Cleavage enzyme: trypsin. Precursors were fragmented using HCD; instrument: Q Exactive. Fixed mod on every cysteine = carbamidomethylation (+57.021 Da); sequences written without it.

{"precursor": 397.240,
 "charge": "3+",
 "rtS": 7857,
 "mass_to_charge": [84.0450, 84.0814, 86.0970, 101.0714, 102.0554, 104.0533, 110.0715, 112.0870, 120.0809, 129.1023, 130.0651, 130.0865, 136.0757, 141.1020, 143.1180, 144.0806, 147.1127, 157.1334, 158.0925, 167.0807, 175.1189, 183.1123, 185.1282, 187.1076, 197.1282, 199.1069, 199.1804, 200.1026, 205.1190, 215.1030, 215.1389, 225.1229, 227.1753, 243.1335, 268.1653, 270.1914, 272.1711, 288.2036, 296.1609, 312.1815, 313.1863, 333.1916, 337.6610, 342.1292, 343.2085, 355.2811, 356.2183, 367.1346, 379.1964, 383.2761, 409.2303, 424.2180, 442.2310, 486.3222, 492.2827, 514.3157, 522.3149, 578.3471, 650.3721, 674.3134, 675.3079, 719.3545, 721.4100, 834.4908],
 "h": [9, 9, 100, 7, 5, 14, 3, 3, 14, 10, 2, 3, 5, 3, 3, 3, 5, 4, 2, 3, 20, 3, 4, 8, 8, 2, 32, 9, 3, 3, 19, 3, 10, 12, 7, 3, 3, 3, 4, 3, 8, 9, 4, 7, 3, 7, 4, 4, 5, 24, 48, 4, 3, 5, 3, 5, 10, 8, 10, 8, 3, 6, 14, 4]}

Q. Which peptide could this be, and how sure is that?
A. {"LLELAQIPHR": "confident, 99%"}

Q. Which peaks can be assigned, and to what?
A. 84.0450 imm E-H2O, 86.0970 imm L/I, 101.0714 imm Q, 102.0554 imm E, 110.0715 imm H, 112.0870 imm R-NH3, 157.1334 internal LA-CO, 158.0925 y1-NH3, 175.1189 y1, 185.1282 internal LA, 199.1804 a2, 200.1026 internal AQ, 205.1190 y3^2+, 215.1389 internal LE-CO, 225.1229 internal LE-H2O, 227.1753 b2, 243.1335 internal LE, 312.1815 y2, 313.1863 internal LAQ, 356.2183 b3, 409.2303 y3, 442.2310 internal ELAQ, 522.3149 y4, 650.3721 y5, 721.4100 y6, 834.4908 y7

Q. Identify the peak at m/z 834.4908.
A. The peak at m/z 834.4908 is y7: the last 7 residues (LAQIPHR), charge 1+.

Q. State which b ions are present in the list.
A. b2 and b3.

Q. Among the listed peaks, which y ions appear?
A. y1, y2, y3, y4, y5, y6 and y7.

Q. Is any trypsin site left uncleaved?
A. No site was missed.